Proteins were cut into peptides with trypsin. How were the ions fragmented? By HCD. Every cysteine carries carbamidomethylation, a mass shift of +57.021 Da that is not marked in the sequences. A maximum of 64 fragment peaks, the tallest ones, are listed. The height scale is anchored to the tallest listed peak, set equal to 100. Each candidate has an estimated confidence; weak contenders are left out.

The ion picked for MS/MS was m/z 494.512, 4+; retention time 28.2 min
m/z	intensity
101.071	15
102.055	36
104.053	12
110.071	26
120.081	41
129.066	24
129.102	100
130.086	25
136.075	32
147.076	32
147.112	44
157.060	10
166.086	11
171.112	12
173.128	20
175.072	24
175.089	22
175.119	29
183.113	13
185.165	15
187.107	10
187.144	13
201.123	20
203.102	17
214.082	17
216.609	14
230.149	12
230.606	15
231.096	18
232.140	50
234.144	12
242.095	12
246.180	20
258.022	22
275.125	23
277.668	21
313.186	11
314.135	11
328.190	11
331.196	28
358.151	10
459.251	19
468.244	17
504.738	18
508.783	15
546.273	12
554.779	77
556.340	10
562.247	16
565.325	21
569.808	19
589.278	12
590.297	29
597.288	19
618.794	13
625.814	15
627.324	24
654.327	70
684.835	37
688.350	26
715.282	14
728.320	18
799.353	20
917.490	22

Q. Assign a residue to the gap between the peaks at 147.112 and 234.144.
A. The peaks are 87.032 apart, matching serine (S) with residue mass 87.032.

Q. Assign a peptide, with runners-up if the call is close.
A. HHGQEGSILVTKVEEPSK [99%]

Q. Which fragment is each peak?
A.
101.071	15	imm Q
102.055	36	imm E
104.053	12	?
110.071	26	imm H
120.081	41	?
129.066	24	?
129.102	100	y1-H2O
130.086	25	y1-NH3
136.075	32	?
147.076	32	?
147.112	44	y1
157.060	10	?
166.086	11	?
171.112	12	?
173.128	20	?
175.072	24	?
175.089	22	?
175.119	29	?
183.113	13	?
185.165	15	?
187.107	10	?
187.144	13	?
201.123	20	?
203.102	17	?
214.082	17	?
216.609	14	?
230.149	12	?
230.606	15	b4++
231.096	18	?
232.140	50	?
234.144	12	y2
242.095	12	?
246.180	20	?
258.022	22	?
275.125	23	b2
277.668	21	?
313.186	11	y3-H2O
314.135	11	b3-H2O
328.190	11	?
331.196	28	y3
358.151	10	b7-H2O++
459.251	19	y8++
468.244	17	?
504.738	18	?
508.783	15	y9++
546.273	12	?
554.779	77	?
556.340	10	?
562.247	16	?
565.325	21	y10++
569.808	19	?
589.278	12	y5
590.297	29	?
597.288	19	?
618.794	13	?
625.814	15	?
627.324	24	?
654.327	70	?
684.835	37	?
688.350	26	y6
715.282	14	b7-H2O
728.320	18	?
799.353	20	?
917.490	22	y8

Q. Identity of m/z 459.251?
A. m/z 459.251 = y8++; the last 8 residues (TKVEEPSK), charge 2+.

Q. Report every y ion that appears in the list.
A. y1, y2, y3, y5, y6, y8, y9 and y10.